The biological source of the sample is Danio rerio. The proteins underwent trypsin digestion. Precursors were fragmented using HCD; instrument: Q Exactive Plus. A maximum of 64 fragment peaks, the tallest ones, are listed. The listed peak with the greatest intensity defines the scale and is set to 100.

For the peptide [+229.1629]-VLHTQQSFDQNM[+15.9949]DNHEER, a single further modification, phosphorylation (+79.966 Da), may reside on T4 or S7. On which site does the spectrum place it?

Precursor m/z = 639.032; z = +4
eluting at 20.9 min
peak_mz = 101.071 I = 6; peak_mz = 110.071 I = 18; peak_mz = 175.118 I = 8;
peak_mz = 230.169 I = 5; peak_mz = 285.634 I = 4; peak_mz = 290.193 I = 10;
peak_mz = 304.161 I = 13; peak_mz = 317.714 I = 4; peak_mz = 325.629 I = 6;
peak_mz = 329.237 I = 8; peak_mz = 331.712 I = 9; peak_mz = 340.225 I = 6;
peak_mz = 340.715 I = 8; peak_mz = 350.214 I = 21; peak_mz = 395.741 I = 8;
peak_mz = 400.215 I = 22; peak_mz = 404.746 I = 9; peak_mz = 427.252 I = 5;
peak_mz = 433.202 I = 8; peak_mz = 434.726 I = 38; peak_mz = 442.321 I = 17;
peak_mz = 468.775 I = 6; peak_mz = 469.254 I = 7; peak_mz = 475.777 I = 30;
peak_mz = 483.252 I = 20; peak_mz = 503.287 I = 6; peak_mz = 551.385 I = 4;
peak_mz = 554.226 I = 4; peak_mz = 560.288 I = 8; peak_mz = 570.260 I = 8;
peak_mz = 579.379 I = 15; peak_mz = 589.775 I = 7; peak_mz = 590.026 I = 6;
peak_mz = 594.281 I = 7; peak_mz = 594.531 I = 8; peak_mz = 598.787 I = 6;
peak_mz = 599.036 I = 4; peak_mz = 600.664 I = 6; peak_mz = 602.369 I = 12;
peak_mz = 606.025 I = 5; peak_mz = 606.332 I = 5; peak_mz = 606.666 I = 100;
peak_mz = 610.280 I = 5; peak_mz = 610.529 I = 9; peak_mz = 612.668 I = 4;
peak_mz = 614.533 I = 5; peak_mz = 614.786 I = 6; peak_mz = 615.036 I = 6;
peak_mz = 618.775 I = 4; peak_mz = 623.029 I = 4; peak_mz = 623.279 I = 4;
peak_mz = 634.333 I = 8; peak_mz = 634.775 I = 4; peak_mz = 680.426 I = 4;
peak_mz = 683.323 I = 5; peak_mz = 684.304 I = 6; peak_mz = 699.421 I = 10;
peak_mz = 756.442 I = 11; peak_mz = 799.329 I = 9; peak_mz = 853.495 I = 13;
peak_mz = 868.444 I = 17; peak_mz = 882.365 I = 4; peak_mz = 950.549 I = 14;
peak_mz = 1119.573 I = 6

The modified site is S7, giving [+229.1629]-VLHTQQS[+79.9663]FDQNM[+15.9949]DNHEER. There is a fit between b4 2+ at 340.715, b5 2+ at 404.746 and b6 2+ at 468.775 and S7, and none between b4 2+ at 340.715, b5 2+ at 404.746 and b6 2+ at 468.775 and T4.

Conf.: high
Matched peaks:
mz,ion
101.07,immonium Q
110.07,immonium H
175.12,y1
230.17,tag ion
285.63,y4 2+
290.19,b3 2+
304.16,y2
329.24,b1
331.71,b4-H2O 2+
340.72,b4 2+
395.74,b5-H2O 2+
404.75,b5 2+
433.20,y3
442.32,b2
468.78,b6 2+
503.29,b7-H3PO4 2+
551.39,a3
570.26,y4
579.38,b3
614.53,precursor-H3PO4 4+
614.79,precursor-H3PO4 4+ M+1
615.04,precursor-H3PO4 4+ M+2
623.03,precursor-CH4SO 4+
623.28,precursor-CH4SO 4+ M+1
634.33,b9-H3PO4 2+
634.78,precursor-NH3 4+
680.43,b4
683.32,b9 2+
684.30,y5
799.33,y6
882.37,y7-CH4SO